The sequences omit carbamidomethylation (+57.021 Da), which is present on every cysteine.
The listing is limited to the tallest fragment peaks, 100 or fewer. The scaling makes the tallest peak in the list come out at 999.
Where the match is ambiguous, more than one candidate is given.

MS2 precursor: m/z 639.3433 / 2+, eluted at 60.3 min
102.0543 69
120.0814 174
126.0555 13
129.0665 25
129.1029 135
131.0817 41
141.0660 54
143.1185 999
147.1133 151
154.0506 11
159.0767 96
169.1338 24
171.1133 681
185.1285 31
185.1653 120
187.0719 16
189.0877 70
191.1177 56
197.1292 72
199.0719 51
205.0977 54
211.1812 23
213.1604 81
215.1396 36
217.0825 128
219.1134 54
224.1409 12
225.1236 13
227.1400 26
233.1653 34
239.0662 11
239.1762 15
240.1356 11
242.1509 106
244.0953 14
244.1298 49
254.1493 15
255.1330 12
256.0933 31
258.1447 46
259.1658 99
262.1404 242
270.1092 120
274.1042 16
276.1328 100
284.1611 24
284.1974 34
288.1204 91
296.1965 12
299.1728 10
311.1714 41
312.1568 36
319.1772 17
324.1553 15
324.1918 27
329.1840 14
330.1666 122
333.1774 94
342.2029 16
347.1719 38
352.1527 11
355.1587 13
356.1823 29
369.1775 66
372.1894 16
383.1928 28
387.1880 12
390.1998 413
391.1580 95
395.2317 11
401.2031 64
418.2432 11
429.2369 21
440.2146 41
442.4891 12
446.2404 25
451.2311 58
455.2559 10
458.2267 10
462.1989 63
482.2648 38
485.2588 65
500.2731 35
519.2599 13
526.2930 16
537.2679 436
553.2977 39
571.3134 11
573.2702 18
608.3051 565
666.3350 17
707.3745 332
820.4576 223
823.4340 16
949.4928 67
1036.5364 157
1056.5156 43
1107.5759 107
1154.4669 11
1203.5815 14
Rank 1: GLASELVAFGADK (prob. 0.99)
Modified residues: none
Calculated monoisotopic mass: 1276.6663 Da
Error: +4.5 ppm
Share of listed intensity explained: 84%
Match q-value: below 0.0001
Stretches of unproven order: G1-L2
Annotation: 102.0543 [imm. E], 120.0814 [imm. F], 129.0665 [internal GA], 129.1029 [y1-H2O], 131.0817 [internal AS-CO], 141.0660 [internal AS-H2O], 143.1185 [a2], 147.1133 [y1], 159.0767 [internal AS], 171.1133 [b2], 185.1285 [internal LA], 185.1653 [internal LV-CO], 187.0719 [internal AD], 189.0877 [internal SE-CO], 191.1177 [internal AF-CO], 199.0719 [internal SE-H2O], 205.0977 [internal FG], 213.1604 [internal LV], 217.0825 [internal SE], 219.1134 [internal AF], 224.1409 [b3-H2O], 242.1509 [b3], 244.0953 [internal GAD], 244.1298 [y2-H2O], 262.1404 [y2], 270.1092 [internal ASE-H2O], 276.1328 [internal AFG], 284.1974 [internal LVA], 288.1204 [internal ASE], 311.1714 [b4-H2O], 312.1568 [internal SEL-H2O], 324.1918 [internal ELV-H2O], 329.1840 [b4], 330.1666 [internal SEL], 333.1774 [y3], 342.2029 [internal ELV], 347.1719 [internal AFGA], 372.1894 [y4-H2O], 390.1998 [y4], 401.2031 [internal LASE], 429.2369 [internal SELV], 440.2146 [b5-H2O], 458.2267 [b5], 519.2599 [y5-H2O], 537.2679 [y5], 553.2977 [b6-H2O], 571.3134 [b6], 608.3051 [y6], 707.3745 [y7], 820.4576 [y8], 949.4928 [y9], 1036.5364 [y10], 1107.5759 [y11]

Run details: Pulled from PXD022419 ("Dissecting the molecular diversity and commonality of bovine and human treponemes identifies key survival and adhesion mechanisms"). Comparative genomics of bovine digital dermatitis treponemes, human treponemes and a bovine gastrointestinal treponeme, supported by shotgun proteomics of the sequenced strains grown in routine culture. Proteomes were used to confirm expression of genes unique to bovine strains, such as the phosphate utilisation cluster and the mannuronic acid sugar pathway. Sample details: material: cell pellet. Enzyme used for proteolysis: trypsin. Source instrument: Q Exactive.